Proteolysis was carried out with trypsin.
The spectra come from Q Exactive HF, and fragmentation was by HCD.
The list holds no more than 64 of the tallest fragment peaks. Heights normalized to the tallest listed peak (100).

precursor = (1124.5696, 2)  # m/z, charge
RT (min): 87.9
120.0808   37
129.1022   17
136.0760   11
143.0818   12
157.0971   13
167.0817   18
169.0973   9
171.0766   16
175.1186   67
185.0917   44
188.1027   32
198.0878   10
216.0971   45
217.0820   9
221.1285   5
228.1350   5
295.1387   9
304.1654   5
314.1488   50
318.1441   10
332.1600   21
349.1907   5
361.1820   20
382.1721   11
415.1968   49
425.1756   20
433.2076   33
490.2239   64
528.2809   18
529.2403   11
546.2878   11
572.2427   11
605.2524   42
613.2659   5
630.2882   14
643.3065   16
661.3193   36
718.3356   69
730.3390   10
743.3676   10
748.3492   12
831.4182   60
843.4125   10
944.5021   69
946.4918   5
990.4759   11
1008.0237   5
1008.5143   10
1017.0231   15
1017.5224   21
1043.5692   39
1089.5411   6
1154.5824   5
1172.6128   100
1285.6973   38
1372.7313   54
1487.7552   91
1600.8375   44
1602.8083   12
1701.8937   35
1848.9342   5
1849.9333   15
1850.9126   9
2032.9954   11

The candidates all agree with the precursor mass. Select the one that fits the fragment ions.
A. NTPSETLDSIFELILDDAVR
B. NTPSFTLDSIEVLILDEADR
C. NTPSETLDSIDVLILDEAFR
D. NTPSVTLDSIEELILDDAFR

NTPSFTLDSIEVLILDEADR, labeled B. Counting the matched b and y ions gives 6 for A, 16 for B, 5 for C and 4 for D.

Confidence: 99%
Fragment annotation: 120.0808 = immonium F, 157.0971 = internal-PS-CO, 167.0817 = internal-PS-H2O, 175.1186 = y1, 185.0917 = internal-PS, 188.1027 = a2, 198.0878 = b2-H2O, 216.0971 = b2, 295.1387 = b3-H2O, 314.1488 = internal-PSF-H2O, 332.1600 = internal-PSF, 361.1820 = y3, 382.1721 = b4-H2O, 433.2076 = internal-TPSF, 490.2239 = y4, 529.2403 = b5-H2O, 546.2878 = internal-PSFTL, 605.2524 = y5, 630.2882 = b6-H2O, 661.3193 = internal-PSFTLD, 718.3356 = y6, 743.3676 = b7-H2O, 831.4182 = y7, 944.5021 = y8, 1008.0237 = y18-H2O 2+, 1008.5143 = y18-NH3 2+, 1017.0231 = y18 2+, 1017.5224 = y18 2+ 13C, 1043.5692 = y9, 1172.6128 = y10, 1285.6973 = y11, 1372.7313 = y12, 1487.7552 = y13, 1600.8375 = y14, 1701.8937 = y15